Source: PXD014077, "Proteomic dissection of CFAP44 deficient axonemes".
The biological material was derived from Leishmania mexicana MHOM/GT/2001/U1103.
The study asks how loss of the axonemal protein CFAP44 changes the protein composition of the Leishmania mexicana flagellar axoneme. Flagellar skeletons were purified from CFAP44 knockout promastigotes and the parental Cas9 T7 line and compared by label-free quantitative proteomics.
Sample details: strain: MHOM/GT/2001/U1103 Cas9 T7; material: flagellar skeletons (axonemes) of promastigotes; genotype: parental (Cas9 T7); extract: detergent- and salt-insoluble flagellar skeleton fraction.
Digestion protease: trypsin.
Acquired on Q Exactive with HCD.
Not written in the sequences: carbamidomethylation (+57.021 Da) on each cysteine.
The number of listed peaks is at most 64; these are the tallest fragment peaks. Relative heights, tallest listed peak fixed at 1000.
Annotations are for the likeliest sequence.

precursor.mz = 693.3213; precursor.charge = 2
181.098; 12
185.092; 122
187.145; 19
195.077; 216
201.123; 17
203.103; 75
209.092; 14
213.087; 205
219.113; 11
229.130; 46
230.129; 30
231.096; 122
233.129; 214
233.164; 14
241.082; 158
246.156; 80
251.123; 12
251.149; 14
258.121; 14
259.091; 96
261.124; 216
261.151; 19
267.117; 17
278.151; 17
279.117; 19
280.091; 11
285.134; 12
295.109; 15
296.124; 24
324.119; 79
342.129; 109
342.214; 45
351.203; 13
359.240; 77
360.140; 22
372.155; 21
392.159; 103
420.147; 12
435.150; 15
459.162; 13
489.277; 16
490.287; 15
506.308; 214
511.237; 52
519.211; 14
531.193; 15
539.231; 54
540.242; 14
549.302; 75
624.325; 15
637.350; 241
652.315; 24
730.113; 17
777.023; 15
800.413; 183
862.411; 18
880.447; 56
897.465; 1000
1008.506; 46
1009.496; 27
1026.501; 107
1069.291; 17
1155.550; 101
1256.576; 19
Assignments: 246.156 (y2); 359.240 (y3); 506.308 (y4); 637.350 (y5); 800.413 (y6); 897.465 (y7); 1026.501 (y8); 1155.550 (y9); 231.096 (b2); 360.140 (b3); 229.130 (y2-NH3); 342.214 (y3-NH3); 489.277 (y4-NH3); 880.447 (y7-NH3); 1008.506 (y8-H2O); 213.087 (b2-H2O); 342.129 (b3-H2O); 203.103 (a2); 233.129 (internal PY-CO); 241.082 (internal EE-H2O); 251.123 (internal MF-CO); 259.091 (internal EE); 261.124 (internal PY); 267.117 (internal YM-CO); 279.117 (internal MF); 295.109 (internal YM); 519.211 (internal EEPY); 539.231 (internal PYMF); 652.315 (internal PYMFL)
Match: ETEEPYMFLAR
Confidence: near certain, 99%
Could also be: none
Modifications: none | Theoretical neutral mass: 1384.6333 Da | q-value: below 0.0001 | Source protein: Uncharacterized protein (LMXM_25_2200, E9AXV4) | Species: Leishmania mexicana | Measured neutral mass: 1384.628 Da | Order taken from the database: E1-T2, A10-R11